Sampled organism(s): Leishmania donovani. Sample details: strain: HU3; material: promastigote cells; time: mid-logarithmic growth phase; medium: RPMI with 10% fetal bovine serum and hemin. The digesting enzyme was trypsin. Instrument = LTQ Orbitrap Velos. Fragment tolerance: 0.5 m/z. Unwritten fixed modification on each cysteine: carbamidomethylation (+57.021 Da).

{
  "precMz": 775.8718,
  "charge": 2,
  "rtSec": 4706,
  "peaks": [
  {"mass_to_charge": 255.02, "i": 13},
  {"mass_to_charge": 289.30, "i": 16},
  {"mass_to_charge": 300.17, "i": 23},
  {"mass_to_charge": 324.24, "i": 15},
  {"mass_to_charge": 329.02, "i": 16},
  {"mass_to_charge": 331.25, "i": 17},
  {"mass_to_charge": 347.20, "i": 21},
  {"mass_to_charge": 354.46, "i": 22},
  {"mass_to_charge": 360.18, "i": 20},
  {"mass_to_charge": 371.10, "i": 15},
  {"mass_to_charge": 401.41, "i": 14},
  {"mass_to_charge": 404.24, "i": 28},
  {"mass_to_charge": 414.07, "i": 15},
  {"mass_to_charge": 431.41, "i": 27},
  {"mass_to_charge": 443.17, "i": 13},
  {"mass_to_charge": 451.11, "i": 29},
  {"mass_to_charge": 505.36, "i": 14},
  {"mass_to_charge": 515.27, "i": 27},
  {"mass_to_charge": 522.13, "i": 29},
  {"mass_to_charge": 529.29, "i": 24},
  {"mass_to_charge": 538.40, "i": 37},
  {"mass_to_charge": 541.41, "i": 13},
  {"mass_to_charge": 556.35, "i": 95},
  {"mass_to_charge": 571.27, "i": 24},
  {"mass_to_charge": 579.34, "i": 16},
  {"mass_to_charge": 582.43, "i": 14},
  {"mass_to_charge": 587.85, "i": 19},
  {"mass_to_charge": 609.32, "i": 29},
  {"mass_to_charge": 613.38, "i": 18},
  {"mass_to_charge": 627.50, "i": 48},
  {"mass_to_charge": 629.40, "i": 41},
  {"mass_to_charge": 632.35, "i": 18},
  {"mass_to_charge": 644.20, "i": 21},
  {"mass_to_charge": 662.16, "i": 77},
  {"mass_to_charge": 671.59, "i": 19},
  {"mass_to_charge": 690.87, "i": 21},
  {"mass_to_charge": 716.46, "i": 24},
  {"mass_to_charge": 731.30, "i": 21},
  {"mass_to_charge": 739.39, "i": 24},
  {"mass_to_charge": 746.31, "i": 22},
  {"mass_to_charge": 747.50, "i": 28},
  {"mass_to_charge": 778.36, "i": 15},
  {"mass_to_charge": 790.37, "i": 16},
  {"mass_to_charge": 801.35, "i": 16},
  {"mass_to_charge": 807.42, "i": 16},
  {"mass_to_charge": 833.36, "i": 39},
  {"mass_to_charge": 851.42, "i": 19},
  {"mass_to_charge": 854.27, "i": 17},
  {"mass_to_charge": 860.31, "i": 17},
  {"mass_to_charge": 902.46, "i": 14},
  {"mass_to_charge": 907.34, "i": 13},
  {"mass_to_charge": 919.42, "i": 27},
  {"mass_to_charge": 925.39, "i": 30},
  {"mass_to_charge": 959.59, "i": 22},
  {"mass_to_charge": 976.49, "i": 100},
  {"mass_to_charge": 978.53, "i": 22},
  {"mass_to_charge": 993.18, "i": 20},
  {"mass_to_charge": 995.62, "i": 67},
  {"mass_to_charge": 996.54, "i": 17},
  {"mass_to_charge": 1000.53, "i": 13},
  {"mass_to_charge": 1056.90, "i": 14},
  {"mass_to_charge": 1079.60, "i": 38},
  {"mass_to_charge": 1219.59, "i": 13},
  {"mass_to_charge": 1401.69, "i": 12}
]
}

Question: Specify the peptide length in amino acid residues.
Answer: Its length is 13 residues.

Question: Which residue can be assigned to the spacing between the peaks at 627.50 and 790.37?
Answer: Gap of 162.87 observed, consistent with residue mass 163.06 for tyrosine (Y).

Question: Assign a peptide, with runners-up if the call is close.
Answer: VECWGEYAPSKPK
Estimated probability: 99%

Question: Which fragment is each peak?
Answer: y9 = 976.49 | y5 = 556.35 | y11(2+) = 662.16 | b8 = 995.62 | y6 = 627.50 | y5-H2O = 538.40 | y6-H2O = 609.32 | y8 = 919.42 | y9-NH3 = 959.59 | b5 = 632.35 | b8+i = 996.54 | y7 = 790.37 | b3-H2O = 371.10 | y8-NH3 = 902.46

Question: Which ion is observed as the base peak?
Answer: The identity of the m/z 976.49 peak is y9: the last 9 residues (GEYAPSKPK), charge 1+.

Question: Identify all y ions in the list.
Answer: y5, y6, y7, y8, y9 and y11.

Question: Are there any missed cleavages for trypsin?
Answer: Count: 0.